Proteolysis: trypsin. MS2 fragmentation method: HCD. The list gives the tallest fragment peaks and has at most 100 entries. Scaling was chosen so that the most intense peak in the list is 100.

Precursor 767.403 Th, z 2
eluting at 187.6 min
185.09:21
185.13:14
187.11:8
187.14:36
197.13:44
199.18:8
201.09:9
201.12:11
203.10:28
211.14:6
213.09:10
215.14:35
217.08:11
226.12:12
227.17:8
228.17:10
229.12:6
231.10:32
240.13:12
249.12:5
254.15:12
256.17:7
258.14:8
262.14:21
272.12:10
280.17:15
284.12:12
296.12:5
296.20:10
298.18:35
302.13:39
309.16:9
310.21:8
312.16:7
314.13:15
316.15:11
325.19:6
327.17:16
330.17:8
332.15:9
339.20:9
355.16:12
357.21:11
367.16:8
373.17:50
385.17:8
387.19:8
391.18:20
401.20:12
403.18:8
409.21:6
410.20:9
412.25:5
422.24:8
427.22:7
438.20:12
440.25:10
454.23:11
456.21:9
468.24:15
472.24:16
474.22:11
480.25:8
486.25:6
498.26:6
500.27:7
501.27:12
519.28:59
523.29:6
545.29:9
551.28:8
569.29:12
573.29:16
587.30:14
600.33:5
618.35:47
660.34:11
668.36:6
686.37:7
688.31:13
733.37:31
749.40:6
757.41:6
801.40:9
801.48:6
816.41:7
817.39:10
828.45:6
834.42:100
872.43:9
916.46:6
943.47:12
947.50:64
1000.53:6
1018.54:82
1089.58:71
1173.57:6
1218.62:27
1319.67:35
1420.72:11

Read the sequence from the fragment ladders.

The precursor appears at m/z 767.403 with charge 2+; its neutral mass is 1532.791 Da.

y ladder as read from the C-terminus, with water plus a proton (19.018) as the base:
y2 262.14: +243.12 = a gap that could be D + K, or R + S
y3 391.18: +129.04 = E
y4 519.28: +128.10 = K
y5 618.35: +99.07 = V
y6 733.37: +115.02 = D
y7 834.42: +101.05 = T
y8 947.50: +113.08 = L/I
y9 1018.54: +71.04 = A
y10 1089.58: +71.04 = A
y11 1218.62: +129.04 = E
y12 1319.67: +101.05 = T
y13 1420.72: +101.05 = T
Remainder from the last y ion to MH+: 113.08 = L/I

We read the b series from the N-terminus, starting from a proton (1.007):
b2 215.14: +214.13 = a gap that could be L/I + T
b(n) 587.30: +372.16 = possibly W + W
b(n) 916.46: +329.16 = an unresolved gap

Combined: LTTEAALTDVKE[243.12]. These steps give only the mass of each gap. Read L as L or I.

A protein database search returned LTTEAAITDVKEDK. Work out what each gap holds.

DK accounts for the 243.12 gap (calc. 243.122).
The peptide's calculated mass is 1532.793 Da.

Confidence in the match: 99%
Labelled peaks: int(TT-H2O) 185.09 | int(AI) 185.13 | a2 187.14 | b2-H2O 197.13 | int(EA) 201.09 | int(TT) 203.10 | int(TE-H2O) 213.09 | b2 215.14 | int(TD) 217.08 | int(VK) 228.17 | int(TE) 231.10 | int(KE-H2O) 240.13 | int(AAI) 256.17 | int(KE) 258.14 | y2 262.14 | int(EAA) 272.12 | int(TEA-H2O) 284.12 | b3-H2O 298.18 | int(TEA) 302.13 | int(ITD-H2O) 312.16 | int(TTE-H2O) 314.13 | int(TDV) 316.15 | int(ITD) 330.17 | int(TTE) 332.15 | int(VKE-H2O) 339.20 | int(VKE) 357.21 | y3-H2O 373.17 | y3 391.18 | int(AITD) 401.20 | int(TTEA) 403.18 | b4-H2O 427.22 | int(DVKE) 472.24 | b5-H2O 498.26 | y4-H2O 501.27 | y4 519.28 | y10²⁺ 545.29 | b6-H2O 569.29 | b6 587.30 | y5-H2O 600.33 | y5 618.35 | y12²⁺ 660.34 | y6 733.37 | y7-H2O 816.41 | y7-NH3 817.39 | y7 834.42 | b9 916.46 | y8 947.50 | y9-H2O 1000.53 | y9 1018.54 | y10 1089.58 | y11 1218.62 | y12 1319.67 | y13 1420.72